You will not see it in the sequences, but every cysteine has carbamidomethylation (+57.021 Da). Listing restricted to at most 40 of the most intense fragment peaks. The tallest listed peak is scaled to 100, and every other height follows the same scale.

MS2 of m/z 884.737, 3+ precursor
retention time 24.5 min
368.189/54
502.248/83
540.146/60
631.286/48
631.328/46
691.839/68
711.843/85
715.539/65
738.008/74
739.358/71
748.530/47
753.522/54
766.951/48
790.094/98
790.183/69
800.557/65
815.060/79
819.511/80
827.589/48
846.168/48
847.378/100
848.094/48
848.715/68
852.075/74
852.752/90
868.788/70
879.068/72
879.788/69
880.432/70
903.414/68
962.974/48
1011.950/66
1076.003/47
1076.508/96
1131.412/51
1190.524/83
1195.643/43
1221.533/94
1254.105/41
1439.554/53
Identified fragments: 502.248 [y4], 631.286 [y5], 847.378 [y7], 1221.533 [y21(2+)], 1195.643 [b11], 903.414 [b16(2+)], 1439.554 [y12-H2O], 852.075 [prec-H3PO4(3+)], 879.068 [prec-NH3(3+)]
Proposed peptide: IPATEQTNQVIEKAS[+79.9663]DSEEPEEK - 0.50
Neutral mass: 2651.189 Da

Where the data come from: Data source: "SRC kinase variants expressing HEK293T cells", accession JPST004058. The sample derives from Homo sapiens. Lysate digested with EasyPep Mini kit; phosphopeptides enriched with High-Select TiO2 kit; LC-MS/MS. Experimental condition: strain: HEK293T; material: cell lysate; extract: TiO2 phosphopeptide enrichment. Proteins were proteolysed with trypsin.